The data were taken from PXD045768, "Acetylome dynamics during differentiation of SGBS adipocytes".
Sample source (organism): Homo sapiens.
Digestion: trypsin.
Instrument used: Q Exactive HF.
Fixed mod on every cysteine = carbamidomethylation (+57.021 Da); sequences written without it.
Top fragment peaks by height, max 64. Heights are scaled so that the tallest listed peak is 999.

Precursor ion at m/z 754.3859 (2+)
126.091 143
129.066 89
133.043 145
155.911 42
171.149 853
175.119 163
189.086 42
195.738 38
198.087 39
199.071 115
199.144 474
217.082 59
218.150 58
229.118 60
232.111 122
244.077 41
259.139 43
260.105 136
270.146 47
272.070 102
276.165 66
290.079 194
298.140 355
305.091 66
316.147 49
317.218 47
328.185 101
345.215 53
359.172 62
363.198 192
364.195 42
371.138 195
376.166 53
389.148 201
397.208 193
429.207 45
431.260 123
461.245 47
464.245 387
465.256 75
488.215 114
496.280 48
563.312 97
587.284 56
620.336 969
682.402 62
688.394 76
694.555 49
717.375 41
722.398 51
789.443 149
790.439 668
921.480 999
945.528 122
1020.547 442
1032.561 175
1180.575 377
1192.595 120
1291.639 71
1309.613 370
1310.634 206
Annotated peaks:
y_1 175.119
y_2 276.165
y_3 363.198
y_4 464.245
y_5 563.312
y_6 620.336
y_7 790.439
y_8 921.480
y_8++ 461.245
y_9 1020.547
y_10 1180.575
y_11 1309.613
b_2 199.144
b_3 328.185
b_4 488.215
b_5 587.284
y_2-NH3 259.139
a_2 171.149
internal-TS 189.086
internal-VE 229.118
internal-CV-CO 232.111
internal-CV 260.105
internal-EC-H2O 272.070
internal-EC 290.079
internal-MK(+42.01)G 359.172
internal-VEC-H2O 371.138
internal-VEC 389.148
immonium K(ac)-NH3 126.091
immonium C(cam) 133.043
Top hit: VVECVMK(+42.01)GVTSTR (confident)
Mods: acetylation on K7 | Chemical formula: C62H110N18O21S2 | Bond coverage: 11 of 12 | Neutral mass: 1506.757 Da | Stretches of unproven order: none